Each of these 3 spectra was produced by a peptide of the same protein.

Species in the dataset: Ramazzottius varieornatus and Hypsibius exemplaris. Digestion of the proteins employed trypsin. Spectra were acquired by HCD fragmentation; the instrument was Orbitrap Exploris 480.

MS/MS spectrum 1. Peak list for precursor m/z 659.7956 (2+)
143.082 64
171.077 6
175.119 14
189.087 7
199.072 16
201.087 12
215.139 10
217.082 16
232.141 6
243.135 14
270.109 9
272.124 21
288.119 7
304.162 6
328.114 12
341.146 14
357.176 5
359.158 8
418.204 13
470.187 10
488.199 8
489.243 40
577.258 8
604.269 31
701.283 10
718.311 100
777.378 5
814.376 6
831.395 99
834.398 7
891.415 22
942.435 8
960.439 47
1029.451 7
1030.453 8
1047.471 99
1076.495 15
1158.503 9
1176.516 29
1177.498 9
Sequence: AAESELNDANER 99%
Peak labels: [(143.082, "b2"), (175.119, "y1"), (189.087, "internal ES-CO"), (199.072, "internal ES-H2O"), (201.087, "internal AE"), (215.139, "internal EL-CO"), (217.082, "internal ES"), (243.135, "internal EL"), (270.109, "internal AES-H2O"), (272.124, "b3"), (288.119, "internal AES"), (304.162, "y2"), (341.146, "b4-H2O"), (357.176, "internal ELN"), (359.158, "b4"), (418.204, "y3"), (470.187, "b5-H2O"), (488.199, "b5"), (489.243, "y4"), (604.269, "y5"), (701.283, "y6-NH3"), (718.311, "y6"), (814.376, "y7-NH3"), (831.395, "y7"), (942.435, "y8-H2O"), (960.439, "y8"), (1029.451, "y9-H2O"), (1030.453, "y9-NH3"), (1047.471, "y9"), (1158.503, "y10-H2O"), (1176.516, "y10")]

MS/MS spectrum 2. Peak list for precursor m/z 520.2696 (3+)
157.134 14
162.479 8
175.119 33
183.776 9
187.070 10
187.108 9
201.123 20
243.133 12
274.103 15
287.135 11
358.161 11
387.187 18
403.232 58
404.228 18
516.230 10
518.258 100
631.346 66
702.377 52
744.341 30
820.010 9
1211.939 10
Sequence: LSGELEDLAIDVER 99%
Peak labels: [(175.119, "y1"), (187.070, "internal GE"), (201.123, "b2"), (243.133, "internal EL"), (274.103, "internal SGE"), (287.135, "y2-NH3"), (358.161, "internal LED"), (387.187, "b4"), (403.232, "y3"), (518.258, "y4"), (631.346, "y5"), (702.377, "y6"), (744.341, "b7")]

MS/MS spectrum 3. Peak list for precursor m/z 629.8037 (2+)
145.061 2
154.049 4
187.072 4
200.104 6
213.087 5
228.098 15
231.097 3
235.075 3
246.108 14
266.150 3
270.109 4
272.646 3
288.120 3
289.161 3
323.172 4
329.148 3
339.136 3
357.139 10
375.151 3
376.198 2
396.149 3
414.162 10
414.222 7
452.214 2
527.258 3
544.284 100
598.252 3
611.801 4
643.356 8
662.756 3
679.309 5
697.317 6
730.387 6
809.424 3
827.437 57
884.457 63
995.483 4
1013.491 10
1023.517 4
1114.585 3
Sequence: SGTEGPSVPASGGR 99%
Peak labels: [(145.061, "b2"), (187.072, "internal EG"), (213.087, "internal TE-H2O"), (228.098, "b3-H2O"), (231.097, "internal TE"), (246.108, "b3"), (270.109, "internal GTE-H2O"), (288.120, "internal GTE"), (289.161, "y3"), (357.139, "b4-H2O"), (375.151, "b4"), (376.198, "y4"), (414.162, "b5-H2O"), (414.222, "y9 2+"), (527.258, "y6-NH3"), (544.284, "y6"), (598.252, "b7-H2O"), (643.356, "y7"), (697.317, "b8-H2O"), (730.387, "y8"), (809.424, "y9-H2O"), (827.437, "y9"), (884.457, "y10"), (995.483, "y11-H2O")]

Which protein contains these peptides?
Myosin heavy chain (RvY_17692, A0A1D1W301, Ramazzottius varieornatus).